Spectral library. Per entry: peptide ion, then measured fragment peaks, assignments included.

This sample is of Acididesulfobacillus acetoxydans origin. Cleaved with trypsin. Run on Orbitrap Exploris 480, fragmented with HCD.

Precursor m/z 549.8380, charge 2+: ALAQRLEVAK
110.072 [52%]
120.082 [26%]
124.381 [7%]
129.103 [99%] y1-H2O
130.086 [40%] y1-NH3
136.077 [9%]
141.105 [7%]
143.120 [8%]
147.114 [78%] y1
157.134 [65%] a2
159.078 [8%]
163.105 [7%]
175.120 [35%]
185.130 [35%] b2
200.141 [11%] y2-H2O
203.120 [16%]
218.151 [56%] y2
226.124 [7%]
237.137 [16%]
251.124 [16%]
253.122 [9%]
267.111 [9%]
271.627 [8%]
272.171 [8%]
306.158 [37%]
317.221 [15%] y3
324.170 [22%]
345.229 [13%]
346.153 [89%]
352.167 [19%]
364.164 [34%]
391.734 [16%] b7^2
401.296 [8%]
457.782 [14%] y8^2
500.773 [10%]
508.273 [12%]
508.766 [8%]
514.320 [10%] y9^2
514.825 [10%] y9^2+i
522.269 [11%]
532.251 [12%]
540.320 [12%] b5
540.778 [20%]
541.316 [17%]
598.343 [14%]
666.335 [11%]
689.444 [13%]
697.399 [9%]
700.343 [12%]
715.450 [10%] y6
755.423 [19%]
768.441 [16%]
780.381 [16%]
782.455 [100%] b7
818.483 [9%]
819.497 [21%]
843.504 [19%] y7
853.540 [22%]
854.531 [8%]
881.527 [87%] b8
897.534 [12%]
914.543 [64%] y8
915.558 [25%]
924.581 [26%]
925.557 [17%]
952.564 [81%] b9
970.583 [23%]
ID confidence: 0.99